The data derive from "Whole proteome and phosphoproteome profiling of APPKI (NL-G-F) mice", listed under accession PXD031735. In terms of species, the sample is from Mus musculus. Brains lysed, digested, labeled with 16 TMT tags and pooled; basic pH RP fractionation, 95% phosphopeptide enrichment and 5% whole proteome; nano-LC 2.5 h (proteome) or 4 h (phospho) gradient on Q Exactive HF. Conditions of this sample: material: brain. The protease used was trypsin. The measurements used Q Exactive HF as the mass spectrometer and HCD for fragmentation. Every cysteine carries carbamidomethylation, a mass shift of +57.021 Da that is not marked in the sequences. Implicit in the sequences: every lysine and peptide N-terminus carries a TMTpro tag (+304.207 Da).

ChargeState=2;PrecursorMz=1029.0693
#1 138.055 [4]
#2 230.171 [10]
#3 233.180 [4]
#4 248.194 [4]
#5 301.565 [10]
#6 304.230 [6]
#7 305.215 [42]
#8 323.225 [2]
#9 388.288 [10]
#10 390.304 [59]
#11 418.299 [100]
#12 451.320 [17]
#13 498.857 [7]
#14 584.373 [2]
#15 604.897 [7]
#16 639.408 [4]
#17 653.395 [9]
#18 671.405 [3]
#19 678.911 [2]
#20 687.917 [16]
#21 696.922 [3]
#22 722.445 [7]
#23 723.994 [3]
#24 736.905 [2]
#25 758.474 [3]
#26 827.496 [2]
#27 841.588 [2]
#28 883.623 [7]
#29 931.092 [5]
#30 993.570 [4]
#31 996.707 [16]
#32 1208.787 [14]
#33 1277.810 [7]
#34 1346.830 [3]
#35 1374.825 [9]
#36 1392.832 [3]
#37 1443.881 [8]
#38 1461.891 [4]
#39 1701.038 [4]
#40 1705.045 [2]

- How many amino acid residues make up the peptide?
  Residues: 9.

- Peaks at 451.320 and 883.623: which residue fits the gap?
  Observed 432.303, residue mass 432.302, matched to lysine (K) with a TMTpro tag.

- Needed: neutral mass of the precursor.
  The value is 2056.124 Da, the product of (m/z − 1.00728) and 2.

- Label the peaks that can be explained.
  418.299 is b1 | 390.304 is a1 | 305.215 is tag ion | 451.320 is y1 | 996.707 is y3 | 1208.787 is y5 | 883.623 is y2 | 604.897 is y5²⁺ | 1277.810 is y6-H3PO4 | 639.408 is y6-H3PO4²⁺ | 758.474 is int PDLK | 584.373 is b3-H3PO4

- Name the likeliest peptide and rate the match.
  IPS[+79.9663]S[+79.9663]PDLKK - confident

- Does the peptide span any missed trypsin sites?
  1, after K8.

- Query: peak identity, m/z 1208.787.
  The m/z 1208.787 peak is y5, meaning the last 5 residues (PDLKK), charge 1+.